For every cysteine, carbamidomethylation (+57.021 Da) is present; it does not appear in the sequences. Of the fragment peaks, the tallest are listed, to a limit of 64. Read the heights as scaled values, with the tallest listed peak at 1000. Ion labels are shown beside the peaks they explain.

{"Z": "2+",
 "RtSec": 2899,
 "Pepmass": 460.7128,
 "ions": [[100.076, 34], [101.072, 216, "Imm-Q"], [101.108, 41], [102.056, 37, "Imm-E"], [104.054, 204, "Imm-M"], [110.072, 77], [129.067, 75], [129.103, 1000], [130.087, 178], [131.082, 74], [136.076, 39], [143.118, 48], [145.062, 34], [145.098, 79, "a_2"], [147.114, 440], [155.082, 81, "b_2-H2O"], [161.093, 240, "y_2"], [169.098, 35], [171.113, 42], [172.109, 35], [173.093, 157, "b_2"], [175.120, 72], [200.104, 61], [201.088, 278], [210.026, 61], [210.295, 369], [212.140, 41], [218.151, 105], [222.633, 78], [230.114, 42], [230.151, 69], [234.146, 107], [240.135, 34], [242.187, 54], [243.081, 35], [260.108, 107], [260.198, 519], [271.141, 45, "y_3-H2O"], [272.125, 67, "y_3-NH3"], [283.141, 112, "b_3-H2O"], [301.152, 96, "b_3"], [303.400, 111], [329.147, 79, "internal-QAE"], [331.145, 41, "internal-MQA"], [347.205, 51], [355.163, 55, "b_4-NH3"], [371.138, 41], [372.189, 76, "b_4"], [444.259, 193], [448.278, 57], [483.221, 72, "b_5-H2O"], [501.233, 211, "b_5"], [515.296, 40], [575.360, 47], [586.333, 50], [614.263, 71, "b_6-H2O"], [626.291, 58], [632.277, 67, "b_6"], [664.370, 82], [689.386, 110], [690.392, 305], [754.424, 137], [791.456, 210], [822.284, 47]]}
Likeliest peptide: ATQAEMQAA (confidence 0.99)
Modifications: none
Chemical formula: C36H61N11O15S
Explained intensity: 26%
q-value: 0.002
Termini: one end was not made by the enzyme
Residues the ladder does not order: A1-T2

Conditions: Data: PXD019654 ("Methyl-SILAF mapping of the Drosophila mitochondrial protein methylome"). Organism(s): Drosophila melanogaster. Enzymatic digestion was performed using trypsin. Fragmentation: HCD.